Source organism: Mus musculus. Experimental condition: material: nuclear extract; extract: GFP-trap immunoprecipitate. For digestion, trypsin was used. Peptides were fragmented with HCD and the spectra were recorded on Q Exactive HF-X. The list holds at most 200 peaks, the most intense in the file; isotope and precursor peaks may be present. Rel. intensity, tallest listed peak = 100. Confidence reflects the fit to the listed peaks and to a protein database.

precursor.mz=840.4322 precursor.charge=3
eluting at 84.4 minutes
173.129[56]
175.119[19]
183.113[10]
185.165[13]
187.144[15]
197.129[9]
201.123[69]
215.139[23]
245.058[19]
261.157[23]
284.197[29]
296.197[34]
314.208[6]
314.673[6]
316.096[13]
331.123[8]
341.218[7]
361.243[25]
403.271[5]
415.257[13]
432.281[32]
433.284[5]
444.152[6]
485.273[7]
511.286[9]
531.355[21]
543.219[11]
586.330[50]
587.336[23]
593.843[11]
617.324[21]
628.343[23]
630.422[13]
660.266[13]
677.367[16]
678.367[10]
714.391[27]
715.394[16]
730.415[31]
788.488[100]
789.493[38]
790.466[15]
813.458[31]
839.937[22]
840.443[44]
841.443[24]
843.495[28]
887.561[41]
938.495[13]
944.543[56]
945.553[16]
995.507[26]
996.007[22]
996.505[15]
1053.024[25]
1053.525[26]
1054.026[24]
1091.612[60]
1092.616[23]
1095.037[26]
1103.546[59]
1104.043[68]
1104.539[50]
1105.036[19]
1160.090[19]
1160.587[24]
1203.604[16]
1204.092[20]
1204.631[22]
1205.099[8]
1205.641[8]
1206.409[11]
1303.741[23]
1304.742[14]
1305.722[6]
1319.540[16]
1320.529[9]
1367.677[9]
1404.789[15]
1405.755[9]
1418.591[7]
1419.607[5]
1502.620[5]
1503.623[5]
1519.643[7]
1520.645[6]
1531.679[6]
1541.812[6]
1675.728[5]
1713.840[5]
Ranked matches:
  LSITDNYGNHTGMDLVGTVVATIK - 99%
Source protein: Structural maintenance of chromosomes flexible hinge domain-containing protein 1 (Smchd1, Q6P5D8)
Organism: Mus musculus
Order not shown by the fragments: Y7-N9, G12-D14, G17-T18, T22-K24
Annotation: 788.49: y8 | 201.12: b2 | 1104.04: y21++ 13C | 1103.55: y21++ | 173.13: a2 | 1104.54: y21++ 13C2 | 887.56: y9 | 789.49: y8 13C | 296.20: b3-H2O | 432.28: y4 | 995.51: y19++ | 1053.53: y20++ 13C | 1095.04: y21-NH3++ | 361.24: y3 | 1053.02: y20++ | 1054.03: y20++ 13C2 | 1160.59: y22++ 13C | 1303.74: y13 | 215.14: internal-IT | 996.01: y19++ 13C | 531.36: y5 | 1105.04: y21++ 13C3 | 1160.09: y22++ | 1203.60: y23++ | 996.51: y19++ 13C2 | 1404.79: y14 | 187.14: internal-IT-CO | 1304.74: y13 13C | 938.50: y18++ | 415.26: b4 | 630.42: y6 | 183.11: b2-H2O | 197.13: internal-IT-H2O | 331.12: internal-TDN | 1519.64: b14 | 314.21: b3 | 1520.65: b14 13C | 1541.81: y15 | 1502.62: b14-NH3 | 1503.62: b14-NH3 13C | 433.28: y4 13C